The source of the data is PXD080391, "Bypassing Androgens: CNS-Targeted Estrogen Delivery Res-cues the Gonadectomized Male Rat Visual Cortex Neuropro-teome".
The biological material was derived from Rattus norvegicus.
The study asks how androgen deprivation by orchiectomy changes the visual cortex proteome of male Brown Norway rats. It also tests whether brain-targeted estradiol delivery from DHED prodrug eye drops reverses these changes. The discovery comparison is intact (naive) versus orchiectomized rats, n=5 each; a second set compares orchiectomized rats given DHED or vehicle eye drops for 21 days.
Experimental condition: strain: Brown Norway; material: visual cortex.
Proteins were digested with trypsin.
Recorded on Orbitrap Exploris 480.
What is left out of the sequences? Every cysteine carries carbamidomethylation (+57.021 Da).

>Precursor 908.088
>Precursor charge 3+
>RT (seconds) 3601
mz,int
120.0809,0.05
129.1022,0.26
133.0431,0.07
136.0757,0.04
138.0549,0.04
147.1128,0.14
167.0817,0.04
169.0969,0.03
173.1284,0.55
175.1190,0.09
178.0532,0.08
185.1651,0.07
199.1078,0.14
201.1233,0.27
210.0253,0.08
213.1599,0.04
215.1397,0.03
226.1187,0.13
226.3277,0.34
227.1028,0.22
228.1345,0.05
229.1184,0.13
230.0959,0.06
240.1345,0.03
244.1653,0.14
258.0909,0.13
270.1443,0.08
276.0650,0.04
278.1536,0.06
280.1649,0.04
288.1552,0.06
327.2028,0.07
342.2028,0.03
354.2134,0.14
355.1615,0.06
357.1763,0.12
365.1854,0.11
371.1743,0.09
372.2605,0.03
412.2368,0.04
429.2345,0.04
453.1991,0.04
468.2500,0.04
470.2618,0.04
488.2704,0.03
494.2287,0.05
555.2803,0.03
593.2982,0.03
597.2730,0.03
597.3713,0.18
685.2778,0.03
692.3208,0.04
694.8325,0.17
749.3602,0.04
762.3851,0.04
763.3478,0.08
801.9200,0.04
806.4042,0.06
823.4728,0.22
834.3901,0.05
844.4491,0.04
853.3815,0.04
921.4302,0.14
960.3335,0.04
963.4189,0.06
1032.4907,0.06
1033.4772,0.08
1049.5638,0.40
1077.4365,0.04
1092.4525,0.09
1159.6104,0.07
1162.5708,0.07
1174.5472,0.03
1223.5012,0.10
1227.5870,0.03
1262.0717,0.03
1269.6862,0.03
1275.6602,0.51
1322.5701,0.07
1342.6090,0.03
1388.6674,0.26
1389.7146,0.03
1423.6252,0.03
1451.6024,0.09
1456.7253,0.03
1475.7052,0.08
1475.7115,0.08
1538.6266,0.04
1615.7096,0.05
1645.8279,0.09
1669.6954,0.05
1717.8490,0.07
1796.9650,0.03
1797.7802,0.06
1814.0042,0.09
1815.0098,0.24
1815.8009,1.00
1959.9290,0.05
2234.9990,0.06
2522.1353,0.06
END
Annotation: 129.1022 y1-18; 133.0431 imm. C(cam); 147.1128 y1; 173.1284 a2; 201.1233 b2; 244.1653 y2; 270.1443 b3-18; 288.1552 b3; 354.2134 int. PQK; 355.1615 int. EPQ; 357.1763 b4-18; 371.1743 int. PCL; 372.2605 y3; 412.2368 y7^2; 453.1991 int. PEPE; 468.2500 y8-17^2; 470.2618 b5-18; 488.2704 b5; 597.2730 int. PCLPE; 597.3713 y5; 823.4728 y7; 1049.5638 y9; 1077.4365 b10; 1174.5472 y20^2; 1275.6602 y11; 1645.8279 y14; 1959.9290 y17; 2234.9990 y19; 2522.1353 y22
Peptide: SLSSLCDGPCPCLPEPEPEPQKPK (confidence 0.99)
Chemical formula: C115H184N30O40S3
Calculated mass: 2721.2448 Da
Matched intensity: 39%
Backbone bonds with an ion: 13 of 23
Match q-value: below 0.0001
Source protein: Testican-1 (Spock1, A0A8I6A6U2)
Taxon: Rattus norvegicus